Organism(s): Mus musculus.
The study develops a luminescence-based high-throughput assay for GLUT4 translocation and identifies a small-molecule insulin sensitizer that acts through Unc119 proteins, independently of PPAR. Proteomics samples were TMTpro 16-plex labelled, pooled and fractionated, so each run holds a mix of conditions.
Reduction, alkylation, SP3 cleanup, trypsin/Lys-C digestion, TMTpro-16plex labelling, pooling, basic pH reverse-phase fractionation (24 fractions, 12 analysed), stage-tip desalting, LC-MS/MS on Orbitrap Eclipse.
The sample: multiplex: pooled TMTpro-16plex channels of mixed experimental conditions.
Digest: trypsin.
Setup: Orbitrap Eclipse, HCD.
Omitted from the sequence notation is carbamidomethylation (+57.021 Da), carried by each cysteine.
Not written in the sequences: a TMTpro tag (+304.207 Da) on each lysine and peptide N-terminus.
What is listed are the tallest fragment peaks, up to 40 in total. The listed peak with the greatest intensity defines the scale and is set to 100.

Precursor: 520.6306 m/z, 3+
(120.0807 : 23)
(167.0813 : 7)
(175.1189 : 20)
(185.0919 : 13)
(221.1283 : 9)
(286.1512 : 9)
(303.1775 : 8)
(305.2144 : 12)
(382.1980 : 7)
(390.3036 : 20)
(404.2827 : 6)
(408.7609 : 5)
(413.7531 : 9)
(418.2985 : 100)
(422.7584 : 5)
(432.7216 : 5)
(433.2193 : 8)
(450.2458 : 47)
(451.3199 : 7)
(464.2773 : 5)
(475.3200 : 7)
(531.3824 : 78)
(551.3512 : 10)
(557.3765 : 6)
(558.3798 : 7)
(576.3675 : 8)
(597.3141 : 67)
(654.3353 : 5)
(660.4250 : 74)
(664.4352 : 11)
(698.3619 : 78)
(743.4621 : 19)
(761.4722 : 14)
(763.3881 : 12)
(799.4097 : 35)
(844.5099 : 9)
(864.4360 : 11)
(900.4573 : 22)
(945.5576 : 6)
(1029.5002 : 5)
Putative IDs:
#1 ILETTTFFQR, probability 99%
Monoisotopic mass: 1558.8680 Da
Precursor error: +1.3 ppm
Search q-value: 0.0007
Order not shown by the fragments: none
What each peak is:
* 418.30 = b(1)
* 531.38 = b(2)
* 698.36 = y(5)
* 660.43 = b(3)
* 597.31 = y(4)
* 450.25 = y(3)
* 799.41 = y(6)
* 120.08 = imm(F)
* 900.46 = y(7)
* 175.12 = y(1)
* 390.30 = a(1)
* 743.46 = b(4)-H2O
* 761.47 = b(4)
* 305.21 = intact tag
* 286.15 = y(2)-NH3
* 844.51 = b(5)-H2O
* 303.18 = y(2)
* 433.22 = y(3)-NH3
* 945.56 = b(6)-H2O
* 1029.50 = y(8)